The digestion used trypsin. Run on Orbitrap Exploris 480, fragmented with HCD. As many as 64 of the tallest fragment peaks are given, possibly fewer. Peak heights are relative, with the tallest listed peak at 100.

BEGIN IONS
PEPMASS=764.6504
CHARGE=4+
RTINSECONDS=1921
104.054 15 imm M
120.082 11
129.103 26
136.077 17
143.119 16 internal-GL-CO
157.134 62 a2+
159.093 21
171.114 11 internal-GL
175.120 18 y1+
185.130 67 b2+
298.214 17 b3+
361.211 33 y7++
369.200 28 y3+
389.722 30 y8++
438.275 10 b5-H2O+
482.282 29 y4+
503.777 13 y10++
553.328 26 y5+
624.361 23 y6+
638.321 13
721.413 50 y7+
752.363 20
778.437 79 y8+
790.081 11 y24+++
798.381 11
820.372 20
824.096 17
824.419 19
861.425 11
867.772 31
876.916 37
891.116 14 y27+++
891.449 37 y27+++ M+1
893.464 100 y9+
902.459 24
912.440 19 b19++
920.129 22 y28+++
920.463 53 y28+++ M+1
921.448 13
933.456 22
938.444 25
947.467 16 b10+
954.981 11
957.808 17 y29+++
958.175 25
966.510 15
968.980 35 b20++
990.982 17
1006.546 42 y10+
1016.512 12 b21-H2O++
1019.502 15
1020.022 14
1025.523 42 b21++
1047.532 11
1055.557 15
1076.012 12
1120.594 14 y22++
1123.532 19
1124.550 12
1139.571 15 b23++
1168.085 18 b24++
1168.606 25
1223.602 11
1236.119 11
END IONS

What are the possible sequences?
ALLSAMTGAMAHRGPDGEGLLIDGPAALGHR (99%)

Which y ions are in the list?
y1, y3, y4, y5, y6, y7, y8, y9, y10, y22, y24, y27, y28 and y29.

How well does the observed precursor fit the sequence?
The calculated m/z is 764.6446, so the error is +7.6 ppm.

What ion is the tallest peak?
mz=893.464; ion=y9+; description=the last 9 residues (DGPAALGHR), charge 1+